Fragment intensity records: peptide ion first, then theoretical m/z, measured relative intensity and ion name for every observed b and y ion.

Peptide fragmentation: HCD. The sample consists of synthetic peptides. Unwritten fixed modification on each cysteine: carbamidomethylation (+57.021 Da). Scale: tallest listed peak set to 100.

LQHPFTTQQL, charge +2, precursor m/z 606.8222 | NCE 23
[132.102, 7] y1|[242.150, 34] b2|[260.160, 43] y2|[379.209, 32] b3|[388.219, 6] y3|[413.216, 3] b7++|[477.246, 37] b8++|[486.251, 15] y8++|[489.267, 6] y4|[541.275, 100] b9++
[550.280, 3] y9++|[590.314, 9] y5|[623.330, 15] b5|[724.378, 22] b6|[825.425, 24] b7|[834.436, 12] y7|[953.484, 70] b8|[971.495, 4] y8|[1081.542, 12] b9|[1099.553, 2] y9

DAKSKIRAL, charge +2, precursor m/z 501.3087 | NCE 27
[402.198, 8] b4|[408.277, 58] y7++|[443.795, 83] y8++|[472.324, 17] y4|[600.419, 25] y5|[687.451, 100] y6

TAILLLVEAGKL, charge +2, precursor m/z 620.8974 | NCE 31
[132.102, 10] y1|[173.092, 77] b2|[260.197, 14] y2|[286.176, 100] b3|[317.218, 18] y3|[388.255, 29] y4|[399.260, 51] b4|[421.771, 2] y8++|[512.344, 29] b5|[517.298, 34] y5
[555.350, 2] b11++|[616.366, 55] y6|[625.428, 13] b6|[724.497, 4] b7|[729.451, 81] y7|[842.535, 89] y8|[853.539, 2] b8|[955.619, 74] y9|[981.598, 3] b10|[1068.703, 24] y10
[1139.740, 2] y11

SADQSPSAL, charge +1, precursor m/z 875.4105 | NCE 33
[159.076, 8] b2|[203.139, 9] y2|[274.103, 12] b3|[290.171, 11] y3|[387.224, 100] y4|[402.162, 8] b4|[474.256, 17] y5|[489.194, 16] b5|[673.279, 11] b7|[744.316, 10] b8

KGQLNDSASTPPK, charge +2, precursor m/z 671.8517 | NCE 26
[147.113, 1] y1|[244.166, 12] y2|[314.182, 3] b3|[341.218, 100] y3|[427.266, 6] b4|[442.266, 5] y4|[529.298, 2] y5|[579.293, 2] y11++|[607.804, 2] y12++|[656.336, 16] b6
[687.367, 17] y7|[802.394, 5] y8|[814.405, 4] b8|[901.437, 6] b9|[916.437, 12] y9|[1002.485, 60] b10|[1029.521, 9] y10|[1099.538, 3] b11|[1157.580, 3] y11|[1214.601, 21] y12